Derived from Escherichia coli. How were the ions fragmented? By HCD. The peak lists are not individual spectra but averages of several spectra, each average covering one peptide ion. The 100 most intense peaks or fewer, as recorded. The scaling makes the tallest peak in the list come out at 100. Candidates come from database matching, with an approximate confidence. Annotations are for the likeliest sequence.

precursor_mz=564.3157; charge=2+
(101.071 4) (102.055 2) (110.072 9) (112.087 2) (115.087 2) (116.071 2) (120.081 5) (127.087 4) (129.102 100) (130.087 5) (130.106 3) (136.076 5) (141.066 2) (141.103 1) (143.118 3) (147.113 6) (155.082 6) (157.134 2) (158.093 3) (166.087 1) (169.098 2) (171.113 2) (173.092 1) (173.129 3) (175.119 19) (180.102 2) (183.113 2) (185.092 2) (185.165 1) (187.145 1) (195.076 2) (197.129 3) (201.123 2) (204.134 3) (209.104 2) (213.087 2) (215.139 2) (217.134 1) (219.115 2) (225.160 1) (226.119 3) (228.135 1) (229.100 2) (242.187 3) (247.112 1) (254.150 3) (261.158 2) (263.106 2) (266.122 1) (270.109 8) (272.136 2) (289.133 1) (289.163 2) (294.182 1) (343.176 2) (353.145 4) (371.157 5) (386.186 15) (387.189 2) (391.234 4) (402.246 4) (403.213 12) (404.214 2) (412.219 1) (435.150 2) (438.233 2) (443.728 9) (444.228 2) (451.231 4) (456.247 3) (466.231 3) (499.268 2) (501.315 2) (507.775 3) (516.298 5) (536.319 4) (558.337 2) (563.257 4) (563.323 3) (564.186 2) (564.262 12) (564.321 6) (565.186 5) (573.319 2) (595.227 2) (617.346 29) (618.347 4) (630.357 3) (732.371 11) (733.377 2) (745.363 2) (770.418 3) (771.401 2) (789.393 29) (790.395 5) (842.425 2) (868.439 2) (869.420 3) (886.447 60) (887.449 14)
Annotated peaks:
| m/z | ion |
|---|---|
| 112.087 | R-NH3 immonium |
| 127.087 | internal PG-CO |
| 155.082 | internal PG |
| 158.093 | y1-NH3+ |
| 175.119 | y1+ |
| 187.145 | internal TL-CO |
| 197.129 | internal TL-H2O |
| 215.139 | internal TL |
| 225.160 | b2-NH3+ |
| 229.100 | internal PM |
| 242.187 | b2+ |
| 270.109 | internal PGN(deam) |
| 289.133 | y2-NH3+ |
| 371.157 | internal PGN(deam)T |
| 386.186 | y3-NH3+ |
| 387.189 | internal GN(deam)TL |
| 403.213 | y3+ |
| 404.214 | y3+ isotope |
| 443.728 | y8++ |
| 444.228 | y8++ isotope |
| 499.268 | y4-NH3+ |
| 507.775 | y9++ |
| 516.298 | y4+ |
| 564.321 | precursor++ |
| 617.346 | y5+ |
| 618.347 | y5+ isotope |
| 732.371 | y6+ |
| 733.377 | y6+ isotope |
| 789.393 | y7+ |
| 790.395 | y7+ isotope |
| 868.439 | y8-H2O+ |
| 869.420 | y8-NH3+ |
| 886.447 | y8+ |
| 887.449 | y8+ isotope |
Best hit: IKPGN(deam)TLPMR
Reliability: firm, 99%
Other candidates: n/a
PTMs: deamidation on N5
Elemental formula: C49H86N14O14S
Bonds covered: 8 of 9
Protein: Large ribosomal subunit protein uL2 (rplB, P60422)
Taxon: Escherichia coli
Stretches of unproven order: P8-M9